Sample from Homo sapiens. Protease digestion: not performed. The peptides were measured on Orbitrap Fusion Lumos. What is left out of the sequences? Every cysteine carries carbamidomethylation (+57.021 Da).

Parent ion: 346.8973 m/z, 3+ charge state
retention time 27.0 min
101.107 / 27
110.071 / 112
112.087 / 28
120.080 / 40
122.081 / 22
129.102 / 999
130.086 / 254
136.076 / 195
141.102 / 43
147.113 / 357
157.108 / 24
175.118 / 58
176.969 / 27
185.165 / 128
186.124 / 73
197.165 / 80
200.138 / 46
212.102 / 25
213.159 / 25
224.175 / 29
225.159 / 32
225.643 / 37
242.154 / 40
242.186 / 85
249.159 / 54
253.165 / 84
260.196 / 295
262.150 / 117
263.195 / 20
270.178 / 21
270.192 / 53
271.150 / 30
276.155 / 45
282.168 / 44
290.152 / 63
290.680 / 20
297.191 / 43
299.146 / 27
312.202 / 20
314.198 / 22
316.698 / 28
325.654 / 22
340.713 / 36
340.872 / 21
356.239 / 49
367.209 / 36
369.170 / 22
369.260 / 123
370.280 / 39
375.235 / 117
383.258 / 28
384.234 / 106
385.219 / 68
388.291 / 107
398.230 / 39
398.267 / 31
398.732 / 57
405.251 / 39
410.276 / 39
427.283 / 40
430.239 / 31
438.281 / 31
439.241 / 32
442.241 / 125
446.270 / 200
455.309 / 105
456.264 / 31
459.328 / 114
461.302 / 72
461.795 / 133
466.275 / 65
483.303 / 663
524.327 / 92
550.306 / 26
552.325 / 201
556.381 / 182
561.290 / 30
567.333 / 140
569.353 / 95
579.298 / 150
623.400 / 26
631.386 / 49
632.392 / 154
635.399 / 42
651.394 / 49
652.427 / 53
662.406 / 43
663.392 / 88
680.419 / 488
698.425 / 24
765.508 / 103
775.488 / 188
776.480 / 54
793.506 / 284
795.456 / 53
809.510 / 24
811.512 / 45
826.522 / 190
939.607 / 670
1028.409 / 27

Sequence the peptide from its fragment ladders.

Charge 3+ and m/z 346.8973 put the neutral mass of the precursor at 1037.670 Da.

The y ions, taken from the C-terminus, build up from water plus a proton (19.018):
y1 147.113: +128.095 = K
y2 260.196: +113.083 = L/I
y3 388.291: +128.095 = K
y4 459.328: +71.037 = A
y5 556.381: +97.053 = P
y7 826.522: +270.141 = perhaps N + R (order unknown)
y8 939.607: +113.085 = L/I
Subtract the last y ion from the whole peptide (MH+): 99.07 = V

In the b series, reading runs from the N-terminus and begins at a proton (1.007):
b2 213.159: +212.152 = perhaps L/I + V (order unknown)
b3 369.260: +156.101 = R
b4 483.303: +114.043 = N
b6 651.394: +168.091 = perhaps A + P (order unknown)
Beyond the last b ion, up to the whole peptide (MH+, less water): 369.27 = residues not identified by this step

The matching sequence is VIRNPAKLK, which has a calculated mass of 1037.671 Da. The mass differences alone cannot distinguish L from I.

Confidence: confident
Fragment annotation: 101.107 [immonium K], 112.087 [immonium R-NH3], 129.102 [y1-H2O], 130.086 [y1-NH3], 147.113 [y1], 185.165 [a2], 213.159 [b2], 242.154 [b4^2], 242.186 [y2-H2O], 260.196 [y2], 270.178 [y5-NH3^2], 282.168 [b5-NH3^2], 290.680 [b5^2], 297.191 [internal-PAK], 369.260 [b3], 370.280 [y3-H2O], 384.234 [internal-IRN], 388.291 [y3], 405.251 [y7-NH3^2], 410.276 [internal-PAKL], 439.241 [internal-RNPA], 455.309 [a4], 459.328 [y4], 461.795 [y8-NH3^2], 466.275 [b4-NH3], 483.303 [b4], 556.381 [y5], 623.400 [a6], 651.394 [b6], 826.522 [y7], 939.607 [y8]